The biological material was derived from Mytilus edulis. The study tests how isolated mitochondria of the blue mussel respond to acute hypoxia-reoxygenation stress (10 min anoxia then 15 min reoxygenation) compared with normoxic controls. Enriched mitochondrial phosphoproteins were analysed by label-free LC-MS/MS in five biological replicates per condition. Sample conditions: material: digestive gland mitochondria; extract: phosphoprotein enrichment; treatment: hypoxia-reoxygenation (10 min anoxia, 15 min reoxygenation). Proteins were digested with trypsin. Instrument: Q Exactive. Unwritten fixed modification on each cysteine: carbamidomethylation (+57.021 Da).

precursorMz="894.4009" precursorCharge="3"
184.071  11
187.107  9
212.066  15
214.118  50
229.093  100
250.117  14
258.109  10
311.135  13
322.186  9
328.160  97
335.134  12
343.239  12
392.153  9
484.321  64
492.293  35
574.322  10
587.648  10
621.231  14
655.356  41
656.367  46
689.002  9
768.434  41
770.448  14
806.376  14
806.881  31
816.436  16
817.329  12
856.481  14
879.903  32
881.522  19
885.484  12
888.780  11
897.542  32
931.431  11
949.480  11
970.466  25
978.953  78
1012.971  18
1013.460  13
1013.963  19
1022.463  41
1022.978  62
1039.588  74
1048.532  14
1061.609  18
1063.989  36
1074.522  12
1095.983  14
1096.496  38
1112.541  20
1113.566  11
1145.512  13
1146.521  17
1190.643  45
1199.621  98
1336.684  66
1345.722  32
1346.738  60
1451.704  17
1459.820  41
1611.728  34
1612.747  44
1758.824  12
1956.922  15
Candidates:
* VNNYM(ox)SPTFCDHCGTLLYGLFR	99%
Modifications: oxidation on M5
Monoisotopic mass: 2680.1873 Da
Share of listed intensity explained: 54%
Cleavages seen: 16 of 21
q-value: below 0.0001
Source protein: Protein kinase C (MEDL_32027, A0A8S3SD67)
Position in protein: 239-260
Residues the ladder does not order: V1-N2, P7-T8, G14-T15, G19-L20, F21-R22
Matched peaks: {"214.118": "b2", "229.093": "int NN", "311.135": "b3-NH3", "322.186": "y2", "328.160": "b3", "392.153": "int NNY", "492.293": "y4", "621.231": "b5-NH3", "655.356": "y5", "768.434": "y6", "806.376": "y13 2+", "879.903": "y14 2+", "881.522": "y7", "978.953": "y16 2+", "1013.460": "y17-H2O 2+", "1013.963": "y17-NH3 2+", "1022.463": "y17 2+", "1039.588": "y9", "1063.989": "y18-CH4SO 2+", "1095.983": "y18 2+", "1199.621": "y10", "1336.684": "y11", "1451.704": "y12", "1611.728": "y13", "1758.824": "y14", "1956.922": "y16"}